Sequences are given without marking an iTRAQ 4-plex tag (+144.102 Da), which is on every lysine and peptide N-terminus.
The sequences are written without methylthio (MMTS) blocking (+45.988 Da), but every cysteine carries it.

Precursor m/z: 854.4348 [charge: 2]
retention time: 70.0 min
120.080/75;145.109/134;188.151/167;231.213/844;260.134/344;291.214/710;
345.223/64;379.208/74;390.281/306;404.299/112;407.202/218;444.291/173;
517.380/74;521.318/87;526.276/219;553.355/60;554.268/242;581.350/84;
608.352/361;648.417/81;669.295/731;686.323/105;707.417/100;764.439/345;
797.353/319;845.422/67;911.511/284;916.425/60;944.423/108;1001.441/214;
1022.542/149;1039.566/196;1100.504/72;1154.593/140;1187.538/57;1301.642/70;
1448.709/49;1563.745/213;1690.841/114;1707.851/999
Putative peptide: DFFDQFGVSMVK
Est. probability: 99%
Alternatives: n/a
Molecular formula: C74[13C]6H118N16[15N]2O21S
Calculated mass: 1706.8582 Da
Error: -1.8 ppm
Intensity explained: 76%
Bonds covered: 11 of 11
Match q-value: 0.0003
Ion assignments: 120.08 = immonium F, 145.11 = intact tag, 260.13 = b1, 291.21 = y1, 379.21 = a2, 390.28 = y2, 407.20 = b2, 521.32 = y3, 526.28 = a3, 554.27 = b3, 608.35 = y4, 669.30 = b4, 707.42 = y5, 764.44 = y6, 797.35 = b5, 845.42 = precursor-H2O 2+, 911.51 = y7, 916.43 = a6, 944.42 = b6, 1001.44 = b7, 1022.54 = y8-NH3, 1039.57 = y8, 1100.50 = b8, 1154.59 = y9, 1187.54 = b9, 1301.64 = y10, 1448.71 = y11, 1707.85 = precursor

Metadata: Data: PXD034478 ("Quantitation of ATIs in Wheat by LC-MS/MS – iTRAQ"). Species listed for the study: Triticum aestivum and Triticum turgidum subsp. durum. Flour extracted with 50% 1-propanol/Tris/DTT (total extractable protein), acetone precipitation, trypsin digestion, iTRAQ 4-plex labelling, high-pH RP fractionation into 12 fractions, nanoLC on PepMap C18 with Q Exactive HF DDA. Experimental condition: material: wholemeal flour (grain); extract: total extractable protein (50% 1-propanol, Tris-HCl, DTT), tryptic peptides; itraq mix: control cultivar (114, 116) and ATI-silenced line (115, 117). Peptides were generated by digestion with trypsin. Instrument of acquisition: Q Exactive HF.